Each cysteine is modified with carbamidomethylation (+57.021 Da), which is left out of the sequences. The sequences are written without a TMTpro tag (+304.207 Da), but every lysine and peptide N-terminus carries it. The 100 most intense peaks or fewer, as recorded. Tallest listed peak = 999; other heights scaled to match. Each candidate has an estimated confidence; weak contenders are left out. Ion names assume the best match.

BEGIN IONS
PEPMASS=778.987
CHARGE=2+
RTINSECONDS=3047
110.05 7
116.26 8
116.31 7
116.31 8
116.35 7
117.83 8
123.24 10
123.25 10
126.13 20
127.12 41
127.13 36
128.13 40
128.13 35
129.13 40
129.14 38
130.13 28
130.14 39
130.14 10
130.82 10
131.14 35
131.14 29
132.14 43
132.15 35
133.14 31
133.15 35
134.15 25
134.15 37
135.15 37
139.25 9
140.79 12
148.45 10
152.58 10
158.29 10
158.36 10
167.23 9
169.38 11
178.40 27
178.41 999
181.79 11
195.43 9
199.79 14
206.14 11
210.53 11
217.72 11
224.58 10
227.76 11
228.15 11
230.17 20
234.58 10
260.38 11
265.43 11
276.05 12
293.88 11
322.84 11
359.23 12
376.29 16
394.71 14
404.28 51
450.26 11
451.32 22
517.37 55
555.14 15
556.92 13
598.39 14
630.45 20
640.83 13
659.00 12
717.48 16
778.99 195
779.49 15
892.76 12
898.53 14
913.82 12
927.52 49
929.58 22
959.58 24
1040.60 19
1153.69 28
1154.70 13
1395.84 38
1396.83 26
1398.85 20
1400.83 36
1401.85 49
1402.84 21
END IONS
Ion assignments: 451.32: y1 +K, 598.39: y2 +F, 927.52: y5 +SNQ, 1040.60: y6 +I, 1153.69: y7 +L, 404.28: b1 +V, 517.37: b2 +L, 630.45: b3 +I, 717.48: b4 +S, 959.58: b6 +NQ, 376.29: a1, 778.99: prec++, 126.13: reporter, 127.12: reporter, 127.13: reporter, 128.13: reporter, 128.13: reporter, 129.13: reporter, 129.14: reporter, 130.13: reporter, 130.14: reporter, 130.14: reporter, 131.14: reporter, 131.14: reporter, 132.14: reporter, 132.15: reporter, 133.14: reporter, 133.15: reporter, 134.15: reporter, 134.15: reporter, 135.15: reporter, 779.49: prec++ isotope, 1154.70: y7 isotope
Candidate: VLISNQFK
Probability: 99%
Modified residues: only the fixed ones
Chemical formula: C60[13C]14H123N13[15N]4O18
Calculated monoisotopic mass: 1555.9583 Da
Share of listed intensity explained: 41%
Cleavages seen: 6 of 7
Protein: Exportin-5 (XPO5, Q9HAV4)
Neutral mass: 1555.959 Da

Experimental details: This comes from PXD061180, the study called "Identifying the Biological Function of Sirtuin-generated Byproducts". Species of origin: Homo sapiens. Experimental condition: strain: HCT116; material: cell lysate; extract: soluble fraction after 48-58 °C heat gradient; multiplexed treatments: water control, O-acetyl-ADP-ribose, ADP-ribose, nicotinamide, NAD, AMP (1 mM each). The protease used was trypsin. Data were collected with HCD fragmentation on Orbitrap Fusion Lumos.